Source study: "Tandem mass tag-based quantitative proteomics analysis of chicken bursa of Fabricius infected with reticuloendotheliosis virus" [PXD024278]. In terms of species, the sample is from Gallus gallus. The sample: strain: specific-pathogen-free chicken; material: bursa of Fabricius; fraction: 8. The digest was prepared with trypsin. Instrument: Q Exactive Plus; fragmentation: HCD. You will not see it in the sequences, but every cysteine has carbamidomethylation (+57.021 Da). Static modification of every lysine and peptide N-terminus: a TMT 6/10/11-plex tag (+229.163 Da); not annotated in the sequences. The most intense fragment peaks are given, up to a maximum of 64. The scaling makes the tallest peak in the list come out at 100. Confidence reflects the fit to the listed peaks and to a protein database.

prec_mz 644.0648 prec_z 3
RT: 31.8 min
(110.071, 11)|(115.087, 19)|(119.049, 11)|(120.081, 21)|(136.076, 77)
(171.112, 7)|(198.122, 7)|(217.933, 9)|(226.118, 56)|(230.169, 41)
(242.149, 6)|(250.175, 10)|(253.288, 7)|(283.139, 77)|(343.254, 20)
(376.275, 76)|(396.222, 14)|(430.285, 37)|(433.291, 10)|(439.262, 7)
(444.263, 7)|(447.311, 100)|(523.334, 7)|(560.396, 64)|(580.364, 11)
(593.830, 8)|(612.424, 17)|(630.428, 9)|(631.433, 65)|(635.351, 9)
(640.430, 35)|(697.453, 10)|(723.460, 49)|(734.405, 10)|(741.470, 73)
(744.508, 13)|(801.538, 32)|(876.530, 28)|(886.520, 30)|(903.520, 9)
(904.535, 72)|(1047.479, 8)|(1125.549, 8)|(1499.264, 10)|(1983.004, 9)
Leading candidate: LSPITYPQGLALAK [0.99]
Elemental formula: C85[13C]8H154N18[15N]2O23
Calculated mass: 1929.1705 Da
Error: +1.1 ppm
Explained intensity: 74%
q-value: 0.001
Observed mass: 1929.173 Da
Ion assignments: 136.076 -> imm Y, 171.112 -> int(GL), 198.122 -> int(PQ-CO), 226.118 -> int(PQ), 230.169 -> whole tag, 242.149 -> int(GLA), 283.139 -> int(PQG), 343.254 -> b1, 376.275 -> y1, 396.222 -> int(PQGL), 430.285 -> b2, 447.311 -> y2, 560.396 -> y3, 631.433 -> y4, 723.460 -> b5-H2O, 741.470 -> b5, 801.538 -> y6, 886.520 -> b6-H2O, 904.535 -> b6